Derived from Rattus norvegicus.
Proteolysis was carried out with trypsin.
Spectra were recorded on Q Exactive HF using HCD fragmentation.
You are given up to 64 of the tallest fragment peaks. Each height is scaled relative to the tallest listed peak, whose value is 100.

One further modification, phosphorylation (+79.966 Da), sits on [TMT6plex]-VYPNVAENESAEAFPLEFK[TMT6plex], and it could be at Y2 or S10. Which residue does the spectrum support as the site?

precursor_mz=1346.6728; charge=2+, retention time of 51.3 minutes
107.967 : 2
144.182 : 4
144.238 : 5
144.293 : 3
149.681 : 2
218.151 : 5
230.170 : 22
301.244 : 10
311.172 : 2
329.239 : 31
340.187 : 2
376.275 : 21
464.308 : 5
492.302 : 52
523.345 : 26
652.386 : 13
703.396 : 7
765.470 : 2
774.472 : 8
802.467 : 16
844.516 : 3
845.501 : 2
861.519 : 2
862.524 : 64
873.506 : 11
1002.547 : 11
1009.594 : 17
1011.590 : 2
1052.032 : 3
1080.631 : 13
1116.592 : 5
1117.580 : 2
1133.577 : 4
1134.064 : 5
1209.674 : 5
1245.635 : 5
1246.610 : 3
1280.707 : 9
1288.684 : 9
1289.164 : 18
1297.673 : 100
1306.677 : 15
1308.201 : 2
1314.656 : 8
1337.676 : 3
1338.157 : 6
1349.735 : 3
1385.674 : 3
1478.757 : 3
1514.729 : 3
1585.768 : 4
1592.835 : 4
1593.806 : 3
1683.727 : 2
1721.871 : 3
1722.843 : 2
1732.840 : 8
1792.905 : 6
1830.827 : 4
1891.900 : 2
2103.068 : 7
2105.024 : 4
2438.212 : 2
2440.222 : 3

The site is S10, and the peptide is written [TMT6plex]-VYPNVAENES[Phospho]AEAFPLEFK[TMT6plex]. Ion(s) b2 at 492.302, b5 at 802.467 and b7 at 1002.547: match for S10, no match for Y2.

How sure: 99%
Explained peaks: 230.170 (whole tag) | 301.244 (a1) | 311.172 (internal PNV) | 329.239 (b1) | 340.187 (internal PLE) | 376.275 (y1) | 464.308 (a2) | 492.302 (b2) | 523.345 (y2) | 652.386 (y3) | 703.396 (b4) | 765.470 (y4) | 774.472 (a5) | 802.467 (b5) | 844.516 (y5-H2O) | 845.501 (y5-NH3) | 862.524 (y5) | 873.506 (b6) | 1002.547 (b7) | 1009.594 (y6) | 1052.032 (y17-H3PO4++) | 1080.631 (y7) | 1116.592 (b8) | 1133.577 (y18-H3PO4++) | 1209.674 (y8) | 1245.635 (b9) | 1280.707 (y9) | 1297.673 (precursor-H3PO4++) | 1314.656 (b10-H3PO4) | 1337.676 (precursor-H2O++) | 1338.157 (precursor-NH3++) | 1349.735 (y10-H3PO4) | 1514.729 (b12-H3PO4) | 1585.768 (b13-H3PO4) | 1592.835 (y12-H3PO4) | 1721.871 (y13-H3PO4) | 1732.840 (b14-H3PO4) | 1792.905 (y14-H3PO4) | 1830.827 (b14) | 2103.068 (y17-H3PO4)